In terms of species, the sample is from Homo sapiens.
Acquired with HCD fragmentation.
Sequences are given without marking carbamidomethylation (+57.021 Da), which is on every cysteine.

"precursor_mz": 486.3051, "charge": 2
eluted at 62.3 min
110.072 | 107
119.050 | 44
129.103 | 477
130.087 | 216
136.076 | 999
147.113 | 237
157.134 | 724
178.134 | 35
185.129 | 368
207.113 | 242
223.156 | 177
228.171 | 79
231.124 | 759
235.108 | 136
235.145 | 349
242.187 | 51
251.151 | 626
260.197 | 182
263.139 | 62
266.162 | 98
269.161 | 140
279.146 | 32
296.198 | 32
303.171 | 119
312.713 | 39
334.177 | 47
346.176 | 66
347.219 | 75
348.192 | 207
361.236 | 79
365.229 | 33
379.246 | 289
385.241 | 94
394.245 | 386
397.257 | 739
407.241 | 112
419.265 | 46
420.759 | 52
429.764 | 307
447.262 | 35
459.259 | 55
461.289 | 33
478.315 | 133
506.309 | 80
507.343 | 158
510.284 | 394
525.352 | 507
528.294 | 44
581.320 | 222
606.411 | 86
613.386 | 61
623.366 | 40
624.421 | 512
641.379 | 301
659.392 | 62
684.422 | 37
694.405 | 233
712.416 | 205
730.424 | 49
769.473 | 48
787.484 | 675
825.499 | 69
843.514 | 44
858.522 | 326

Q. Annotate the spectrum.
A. 147.113: y1, 260.197: y2, 397.257: y3, 525.352: y4, 624.421: y5, 312.713: y5^2+, 787.484: y6, 394.245: y6^2+, 858.522: y7, 429.764: y7^2+, 185.129: b2, 348.192: b3, 447.262: b4, 712.416: b6, 825.499: b7, 129.103: y1-H2O, 130.087: y1-NH3, 242.187: y2-H2O, 379.246: y3-H2O, 507.343: y4-H2O, 694.405: b6-H2O, 157.134: a2, 419.265: a4, 684.422: a6, 207.113: int(AY-CO), 223.156: int(HL-CO), 228.171: int(VK), 235.108: int(AY), 235.145: int(YV-CO), 251.151: int(HL), 263.139: int(YV), 266.162: int(KH), 334.177: int(AYV), 365.229: int(VKH), 478.315: int(VKHL), 528.294: int(YVKH), 110.072: Imm-H, 136.076: Imm-Y

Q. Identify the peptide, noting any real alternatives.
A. LAYVKHLK
How sure: 0.99

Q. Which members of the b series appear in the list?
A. b2, b3, b4, b6 and b7.